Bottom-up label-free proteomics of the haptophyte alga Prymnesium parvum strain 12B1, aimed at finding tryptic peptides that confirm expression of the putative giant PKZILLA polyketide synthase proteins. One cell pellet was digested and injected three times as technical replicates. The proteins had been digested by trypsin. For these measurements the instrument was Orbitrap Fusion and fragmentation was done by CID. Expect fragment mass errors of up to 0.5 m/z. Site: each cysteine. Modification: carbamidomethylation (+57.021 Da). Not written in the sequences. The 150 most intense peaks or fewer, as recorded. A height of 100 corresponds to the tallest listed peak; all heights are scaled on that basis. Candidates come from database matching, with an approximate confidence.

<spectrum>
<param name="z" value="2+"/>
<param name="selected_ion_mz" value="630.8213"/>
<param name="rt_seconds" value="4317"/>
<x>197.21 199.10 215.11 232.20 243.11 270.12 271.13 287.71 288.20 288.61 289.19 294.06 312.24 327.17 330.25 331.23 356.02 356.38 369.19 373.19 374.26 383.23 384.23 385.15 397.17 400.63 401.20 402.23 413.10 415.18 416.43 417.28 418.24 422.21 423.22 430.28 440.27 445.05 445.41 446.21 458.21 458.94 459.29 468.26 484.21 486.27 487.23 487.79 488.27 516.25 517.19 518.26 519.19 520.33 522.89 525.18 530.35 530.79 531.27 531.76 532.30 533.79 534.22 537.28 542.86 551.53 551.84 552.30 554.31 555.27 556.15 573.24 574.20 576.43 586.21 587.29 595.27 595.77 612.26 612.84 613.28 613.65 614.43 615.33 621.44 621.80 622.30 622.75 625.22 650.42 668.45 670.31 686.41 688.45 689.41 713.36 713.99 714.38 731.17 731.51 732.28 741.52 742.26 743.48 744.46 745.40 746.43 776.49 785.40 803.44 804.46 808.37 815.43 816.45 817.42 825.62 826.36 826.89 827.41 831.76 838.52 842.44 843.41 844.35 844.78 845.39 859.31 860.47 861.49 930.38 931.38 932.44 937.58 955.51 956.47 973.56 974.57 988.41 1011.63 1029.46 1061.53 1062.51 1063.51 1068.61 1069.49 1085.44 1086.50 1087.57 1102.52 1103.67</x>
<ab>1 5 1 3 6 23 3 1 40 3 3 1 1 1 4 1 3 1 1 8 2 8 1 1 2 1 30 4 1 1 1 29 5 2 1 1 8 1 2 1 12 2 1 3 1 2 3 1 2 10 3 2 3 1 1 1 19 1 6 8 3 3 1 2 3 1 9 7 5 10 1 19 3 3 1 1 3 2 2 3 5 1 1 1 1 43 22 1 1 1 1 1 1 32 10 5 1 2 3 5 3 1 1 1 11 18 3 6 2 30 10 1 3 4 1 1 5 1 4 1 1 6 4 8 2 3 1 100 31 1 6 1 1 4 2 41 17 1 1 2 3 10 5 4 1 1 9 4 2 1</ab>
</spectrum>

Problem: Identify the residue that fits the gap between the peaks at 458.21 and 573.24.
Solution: The spacing of 115.03 matches aspartate (D), whose residue mass is 115.03.

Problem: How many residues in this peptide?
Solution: Residue count: 12.

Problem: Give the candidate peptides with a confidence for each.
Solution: ASELGDGTLELR [99%]

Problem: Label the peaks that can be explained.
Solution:
288.20 y2 +LR
417.28 y3 +E
530.35 y4 +L
688.45 y6 +GT
803.44 y7 +D
860.47 y8 +G
973.56 y9 +L
551.84 y10^2 +E
401.20 b4
458.21 b5 +G
573.24 b6 +D
844.35 b9 +GTL
1086.50 b11 +EL
842.44 y8-18
270.12 b3-18
383.23 b4-18
440.27 b5-18
555.27 b6-18
713.36 b8-18
826.36 b9-18
1068.61 b11-18
373.19 a4
816.45 a9
621.80 parent-18^2
384.23 b4-18+i
418.24 y3+i
556.15 b6-18+i
574.20 b6+i
689.41 y6+i
804.46 y7+i
861.49 y8+i
974.57 y9+i
1069.49 b11-18+i
1087.57 b11+i